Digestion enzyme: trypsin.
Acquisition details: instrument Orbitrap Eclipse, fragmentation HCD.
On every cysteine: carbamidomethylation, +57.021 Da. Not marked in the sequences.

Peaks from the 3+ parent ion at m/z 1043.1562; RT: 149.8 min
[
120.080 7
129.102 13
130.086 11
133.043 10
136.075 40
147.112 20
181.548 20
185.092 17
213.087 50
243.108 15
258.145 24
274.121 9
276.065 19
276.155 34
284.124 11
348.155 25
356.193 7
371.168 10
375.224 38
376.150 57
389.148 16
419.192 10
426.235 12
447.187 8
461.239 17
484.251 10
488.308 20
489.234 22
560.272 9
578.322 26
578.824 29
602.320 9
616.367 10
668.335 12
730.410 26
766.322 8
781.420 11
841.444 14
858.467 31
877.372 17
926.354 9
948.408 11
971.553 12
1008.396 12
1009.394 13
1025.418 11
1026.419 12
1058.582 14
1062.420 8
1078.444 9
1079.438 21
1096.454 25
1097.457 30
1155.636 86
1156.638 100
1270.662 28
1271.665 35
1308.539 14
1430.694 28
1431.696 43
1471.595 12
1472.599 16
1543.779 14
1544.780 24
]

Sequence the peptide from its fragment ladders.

Precursor (3+) at m/z 1043.1562: neutral mass 3126.447 Da.

y series (read from the C-terminus; start 19.018, water plus a proton):
y1 147.112: +128.094 = K
y2 276.155: +129.043 = E
y3 375.224: +99.069 = V
y4 488.308: +113.084 = L/I
y5 616.367: +128.059 = Q
y6 730.410: +114.043 = N
y7 858.467: +128.057 = Q
y8 971.553: +113.086 = L/I
y9 1058.582: +87.029 = S
y10 1155.636: +97.054 = P
y11 1270.662: +115.026 = D
y12 1430.694: +160.032 = C(+57.02)
y13 1543.779: +113.085 = L/I
Gap between the last y ion and the whole peptide (MH+): 1583.68 = residues left unassigned

b-ion series, N-terminus onward, starting at 1.007 (a proton):
b? 766.322: +765.315 = residues left unassigned
b? 926.354: +160.032 = C(+57.02)
b? 1025.418: +99.064 = V
b? 1096.454: +71.036 = A
b? 1308.539: +212.085 = a gap that may be D + P (this step gives no order)
b? 1471.595: +163.056 = Y

Joining the ladders at b 1471.595 and y 1543.779: 113.09 = L/I

Sequence with mass gaps: [gap 765.315]CVA[gap 212.085]YLLCDPSLQNQLVEK. I and L are not distinguished.

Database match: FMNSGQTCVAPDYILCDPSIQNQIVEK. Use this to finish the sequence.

- FMNSGQT: calculated 765.312, observed 765.315
- PD: calculated 212.080, observed 212.085
The peptide's calculated mass is 3126.446 Da.

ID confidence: confident, 99%
Interpreted peaks: imm. F at 120.080, y1-H2O+ at 129.102, y1-NH3+ at 130.086, imm. C(cam) at 133.043, imm. Y at 136.075, y1+ at 147.112, internal-PS at 185.092, internal-PD at 213.087, internal-QN at 243.108, y2-H2O+ at 258.145, internal-LC at 274.121, internal-CD at 276.065, y2+ at 276.155, internal-APD at 284.124, internal-IQN at 356.193, internal-QNQ at 371.168, y3+ at 375.224, internal-PDY at 376.150, internal-LCD at 389.148, internal-PSIQ at 426.235, internal-APDY at 447.187, internal-IQNQ at 484.251, y4+ at 488.308, internal-PDYI at 489.234, y10++ at 578.322, y10++ iso1 at 578.824, internal-PDYIL at 602.320, y5+ at 616.367, internal-PSIQNQ at 668.335, y6+ at 730.410, b7+ at 766.322, y7-NH3+ at 841.444, y7+ at 858.467, b8+ at 926.354, y8+ at 971.553, b9-NH3+ at 1008.396, b9-NH3+ iso1 at 1009.394, b9+ at 1025.418, b9+ iso1 at 1026.419, y9+ at 1058.582, b10-H2O+ at 1078.444, b10-NH3+ at 1079.438, b10+ at 1096.454, b10+ iso1 at 1097.457, y10+ at 1155.636, y10+ iso1 at 1156.638, y11+ at 1270.662, y11+ iso1 at 1271.665, b12+ at 1308.539, y12+ at 1430.694, y12+ iso1 at 1431.696, b13+ at 1471.595, b13+ iso1 at 1472.599, y13+ at 1543.779, y13+ iso1 at 1544.780